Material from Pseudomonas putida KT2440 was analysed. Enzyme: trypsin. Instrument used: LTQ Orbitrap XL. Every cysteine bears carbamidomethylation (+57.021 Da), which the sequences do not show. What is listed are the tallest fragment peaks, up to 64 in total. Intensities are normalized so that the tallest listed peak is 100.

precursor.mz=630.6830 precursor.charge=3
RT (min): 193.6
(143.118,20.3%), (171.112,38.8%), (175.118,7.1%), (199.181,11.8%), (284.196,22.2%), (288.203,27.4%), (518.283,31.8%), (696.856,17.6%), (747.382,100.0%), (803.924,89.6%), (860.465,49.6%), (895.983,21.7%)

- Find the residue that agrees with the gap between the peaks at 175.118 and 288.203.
  For a gap of 113.085, the match is leucine or isoleucine (L/I), with residue mass 113.084.

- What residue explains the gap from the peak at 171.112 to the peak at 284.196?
  Peak-to-peak difference 113.084; matches leucine or isoleucine (L/I), residue mass 113.084.

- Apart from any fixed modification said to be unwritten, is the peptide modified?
  None.

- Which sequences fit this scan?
  VAIITLEDARDIYELR - 99%

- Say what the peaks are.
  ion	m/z
y1+	175.118
y2+	288.203
y8++	518.283
y11++	696.856
y12++	747.382
y13++	803.924
y14++	860.465
y15++	895.983
b2+	171.112
b3+	284.196
a2+	143.118

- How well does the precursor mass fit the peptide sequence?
  Theory gives m/z 630.6826; the error is then +0.7 ppm.

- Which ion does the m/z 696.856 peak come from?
  m/z 696.856: y11++, the last 11 residues (LEDARDIYELR), charge 2+.

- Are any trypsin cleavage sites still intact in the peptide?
  1, after R10.

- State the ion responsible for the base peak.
  The identity of the m/z 747.382 peak is y12++: the last 12 residues (TLEDARDIYELR), charge 2+.